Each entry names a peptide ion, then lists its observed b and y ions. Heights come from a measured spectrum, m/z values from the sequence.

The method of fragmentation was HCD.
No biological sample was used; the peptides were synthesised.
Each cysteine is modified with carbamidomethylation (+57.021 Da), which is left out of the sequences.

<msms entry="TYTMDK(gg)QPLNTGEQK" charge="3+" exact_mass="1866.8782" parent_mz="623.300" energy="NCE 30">
<peaks>
  <p mass="147.113" height="7" label="y1"/>
  <p mass="265.118" height="32" label="b2"/>
  <p mass="275.171" height="7" label="y2"/>
  <p mass="366.166" height="9" label="b3"/>
  <p mass="404.214" height="3" label="y3"/>
  <p mass="427.689" height="3" label="b6++"/>
  <p mass="443.735" height="24" label="y8++"/>
  <p mass="461.235" height="13" label="y4"/>
  <p mass="562.283" height="17" label="y5"/>
  <p mass="628.833" height="4" label="y10++"/>
  <p mass="676.326" height="39" label="y6"/>
  <p mass="686.347" height="9" label="y11++"/>
  <p mass="751.867" height="5" label="y12++"/>
  <p mass="789.410" height="11" label="y7"/>
  <p mass="802.391" height="19" label="y13++"/>
  <p mass="854.371" height="2" label="b6"/>
  <p mass="886.463" height="100" label="y8"/>
  <p mass="982.430" height="5" label="b7"/>
  <p mass="1014.521" height="8" label="y9"/>
  <p mass="1371.686" height="3" label="y11"/>
</peaks>
</msms>

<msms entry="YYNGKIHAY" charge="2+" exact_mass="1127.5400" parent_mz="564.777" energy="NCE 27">
<peaks>
  <p mass="182.081" height="22" label="y1"/>
  <p mass="253.118" height="17" label="y2"/>
  <p mass="327.134" height="29" label="b2"/>
  <p mass="390.177" height="18" label="y3"/>
  <p mass="401.714" height="13" label="y7++"/>
  <p mass="438.722" height="10" label="b7++"/>
  <p mass="441.177" height="6" label="b3"/>
  <p mass="474.240" height="20" label="b8++"/>
  <p mass="483.246" height="34" label="y8++"/>
  <p mass="503.261" height="8" label="y4"/>
  <p mass="631.356" height="3" label="y5"/>
  <p mass="688.378" height="25" label="y6"/>
  <p mass="739.377" height="6" label="b6"/>
  <p mass="802.421" height="100" label="y7"/>
  <p mass="965.484" height="21" label="y8"/>
</peaks>
</msms>

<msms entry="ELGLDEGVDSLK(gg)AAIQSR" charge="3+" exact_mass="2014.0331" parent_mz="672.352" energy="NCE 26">
<peaks>
  <p mass="175.119" height="3" label="y1"/>
  <p mass="243.134" height="15" label="b2"/>
  <p mass="262.151" height="7" label="y2"/>
  <p mass="300.155" height="8" label="b3"/>
  <p mass="390.210" height="22" label="y3"/>
  <p mass="413.239" height="3" label="b4"/>
  <p mass="444.257" height="32" label="y7++"/>
  <p mass="500.799" height="7" label="y8++"/>
  <p mass="503.294" height="30" label="y4"/>
  <p mass="528.266" height="2" label="b5"/>
  <p mass="544.315" height="10" label="y9++"/>
  <p mass="574.331" height="36" label="y5"/>
  <p mass="601.828" height="19" label="y10++"/>
  <p mass="645.368" height="62" label="y6"/>
  <p mass="651.362" height="6" label="y11++"/>
  <p mass="657.309" height="2" label="b6"/>
  <p mass="679.873" height="40" label="y12++"/>
  <p mass="744.394" height="31" label="y13++"/>
  <p mass="801.908" height="100" label="y14++"/>
  <p mass="813.399" height="2" label="b8"/>
  <p mass="858.450" height="13" label="y15++"/>
  <p mass="886.961" height="100" label="y16++"/>
  <p mass="943.503" height="2" label="y17++"/>
  <p mass="1000.590" height="4" label="y8"/>
  <p mass="1015.458" height="2" label="b10"/>
  <p mass="1087.622" height="6" label="y9"/>
  <p mass="1128.542" height="4" label="b11"/>
  <p mass="1202.649" height="10" label="y10"/>
  <p mass="1358.739" height="2" label="y12"/>
</peaks>
</msms>

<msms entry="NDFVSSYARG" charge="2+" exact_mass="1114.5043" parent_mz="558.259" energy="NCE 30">
<peaks>
  <p mass="230.077" height="38" label="b2"/>
  <p mass="232.140" height="1" label="y2"/>
  <p mass="303.178" height="3" label="y3"/>
  <p mass="377.146" height="54" label="b3"/>
  <p mass="466.241" height="7" label="y4"/>
  <p mass="476.214" height="3" label="b4"/>
  <p mass="553.273" height="15" label="y5"/>
  <p mass="640.305" height="100" label="y6"/>
  <p mass="739.373" height="52" label="y7"/>
  <p mass="886.442" height="30" label="y8"/>
  <p mass="1001.469" height="3" label="y9"/>
</peaks>
</msms>

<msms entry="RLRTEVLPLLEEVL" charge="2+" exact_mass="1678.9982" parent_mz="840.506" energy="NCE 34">
<peaks>
  <p mass="132.102" height="5" label="y1"/>
  <p mass="231.170" height="9" label="y2"/>
  <p mass="270.192" height="2" label="b2"/>
  <p mass="434.772" height="7" label="b7++"/>
  <p mass="483.298" height="18" label="b8++"/>
  <p mass="539.840" height="28" label="b9++"/>
  <p mass="596.382" height="29" label="b10++"/>
  <p mass="656.384" height="2" label="b5"/>
  <p mass="660.904" height="56" label="b11++"/>
  <p mass="725.425" height="100" label="b12++"/>
  <p mass="755.452" height="3" label="b6"/>
  <p mass="774.959" height="19" label="b13++"/>
  <p mass="812.476" height="5" label="y7"/>
  <p mass="868.536" height="8" label="b7"/>
  <p mass="1078.673" height="3" label="b9"/>
  <p mass="1191.757" height="1" label="b10"/>
  <p mass="1320.800" height="3" label="b11"/>
  <p mass="1449.842" height="2" label="b12"/>
</peaks>
</msms>

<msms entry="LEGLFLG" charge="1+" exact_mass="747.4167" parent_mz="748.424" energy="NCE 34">
<peaks>
  <p mass="189.123" height="8" label="y2"/>
  <p mass="243.134" height="27" label="b2"/>
  <p mass="300.155" height="100" label="b3"/>
  <p mass="336.192" height="19" label="y3"/>
  <p mass="413.239" height="30" label="b4"/>
  <p mass="560.308" height="45" label="b5"/>
  <p mass="673.392" height="14" label="b6"/>
</peaks>
</msms>

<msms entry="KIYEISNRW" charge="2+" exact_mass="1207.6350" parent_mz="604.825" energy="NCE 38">
<peaks>
  <p mass="242.186" height="6" label="b2"/>
  <p mass="361.198" height="2" label="y2"/>
  <p mass="405.250" height="1" label="b3"/>
  <p mass="475.241" height="4" label="y3"/>
  <p mass="562.273" height="18" label="y4"/>
  <p mass="675.357" height="31" label="y5"/>
  <p mass="804.400" height="26" label="y6"/>
  <p mass="967.463" height="100" label="y7"/>
  <p mass="1080.547" height="29" label="y8"/>
</peaks>
</msms>

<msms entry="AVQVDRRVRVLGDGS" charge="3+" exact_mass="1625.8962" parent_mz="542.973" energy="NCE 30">
<peaks>
  <p mass="106.050" height="7" label="y1"/>
  <p mass="163.071" height="5" label="y2"/>
  <p mass="171.113" height="8" label="b2"/>
  <p mass="299.171" height="14" label="b3"/>
  <p mass="398.240" height="3" label="b4"/>
  <p mass="413.238" height="4" label="b7++"/>
  <p mass="479.775" height="2" label="y9++"/>
  <p mass="513.267" height="13" label="b5"/>
  <p mass="540.823" height="3" label="b9++"/>
  <p mass="557.826" height="100" label="y10++"/>
  <p mass="675.410" height="2" label="b12++"/>
  <p mass="728.903" height="5" label="y13++"/>
  <p mass="761.434" height="3" label="b14++"/>
  <p mass="802.442" height="1" label="y8"/>
</peaks>
</msms>

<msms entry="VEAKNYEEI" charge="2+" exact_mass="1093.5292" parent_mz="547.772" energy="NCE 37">
<peaks>
  <p mass="132.102" height="100" label="y1"/>
  <p mass="229.118" height="98" label="b2"/>
  <p mass="261.145" height="6" label="y2"/>
  <p mass="300.155" height="14" label="b3"/>
  <p mass="390.187" height="5" label="y3"/>
  <p mass="398.198" height="3" label="y6++"/>
  <p mass="428.250" height="6" label="b4"/>
  <p mass="542.293" height="19" label="b5"/>
  <p mass="553.250" height="3" label="y4"/>
  <p mass="705.357" height="17" label="b6"/>
  <p mass="795.388" height="8" label="y6"/>
  <p mass="834.399" height="14" label="b7"/>
  <p mass="866.425" height="23" label="y7"/>
  <p mass="963.442" height="5" label="b8"/>
  <p mass="995.468" height="9" label="y8"/>
</peaks>
</msms>

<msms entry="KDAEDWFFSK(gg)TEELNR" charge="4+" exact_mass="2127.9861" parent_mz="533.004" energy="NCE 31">
<peaks>
  <p mass="175.119" height="15" label="y1"/>
  <p mass="201.627" height="2" label="y3++"/>
  <p mass="289.162" height="28" label="y2"/>
  <p mass="315.166" height="5" label="b3"/>
  <p mass="373.161" height="8" label="b6++"/>
  <p mass="381.193" height="3" label="y6++"/>
  <p mass="402.246" height="44" label="y3"/>
  <p mass="413.211" height="4" label="y9+++"/>
  <p mass="444.209" height="16" label="b4"/>
  <p mass="446.695" height="2" label="b7++"/>
  <p mass="462.233" height="2" label="y10+++"/>
  <p mass="502.262" height="42" label="y7++"/>
  <p mass="524.260" height="3" label="y11+++"/>
  <p mass="531.289" height="56" label="y4"/>
  <p mass="545.778" height="84" label="y8++"/>
  <p mass="559.236" height="69" label="b5"/>
  <p mass="619.312" height="100" label="y9++"/>
  <p mass="660.331" height="46" label="y5"/>
  <p mass="692.846" height="20" label="y10++"/>
  <p mass="735.338" height="2" label="b11++"/>
  <p mass="745.315" height="97" label="b6"/>
  <p mass="761.379" height="88" label="y6"/>
  <p mass="864.381" height="4" label="b13++"/>
  <p mass="892.384" height="33" label="b7"/>
  <p mass="1003.517" height="12" label="y7"/>
  <p mass="1039.452" height="3" label="b8"/>
  <p mass="1090.549" height="14" label="y8"/>
  <p mass="1126.484" height="2" label="b9"/>
</peaks>
</msms>